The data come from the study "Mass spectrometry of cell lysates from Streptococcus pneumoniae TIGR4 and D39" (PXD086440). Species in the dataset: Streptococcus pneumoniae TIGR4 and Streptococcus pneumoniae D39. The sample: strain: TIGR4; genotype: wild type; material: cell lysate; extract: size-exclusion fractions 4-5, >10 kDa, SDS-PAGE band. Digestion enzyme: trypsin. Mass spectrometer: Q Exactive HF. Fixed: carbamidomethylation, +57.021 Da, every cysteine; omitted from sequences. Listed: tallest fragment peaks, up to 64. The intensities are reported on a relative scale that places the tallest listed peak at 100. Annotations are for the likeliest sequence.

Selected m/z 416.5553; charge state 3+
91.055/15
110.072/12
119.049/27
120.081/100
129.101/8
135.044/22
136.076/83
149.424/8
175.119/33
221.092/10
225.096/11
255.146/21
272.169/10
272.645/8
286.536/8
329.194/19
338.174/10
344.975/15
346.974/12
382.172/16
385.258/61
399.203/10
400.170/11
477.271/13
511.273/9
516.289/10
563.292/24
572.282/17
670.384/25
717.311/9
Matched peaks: 120.081 (imm. F) | 136.076 (imm. Y) | 175.119 (y1+) | 563.292 (y5+) | 255.146 (y2-NH3+) | 329.194 (y3+) | 572.282 (b5+) | 110.072 (imm. H) | 225.096 (int SH) | 399.203 (y4-NH3+) | 272.169 (y2+)
Peptide call: ISHAYLFSGPR (0.99)
Modified residues: none; Chemical formula: C58H86N16O15; Theoretical neutral mass: 1246.6459 Da; Mass error: -1.4 ppm; Share of listed intensity explained: 53%; Bond coverage: 5 of 10; Protein: DNA-directed DNA polymerase (dnaX, A0A0H2ZNH8); Order not shown by the fragments: I1-Y5, F7-S8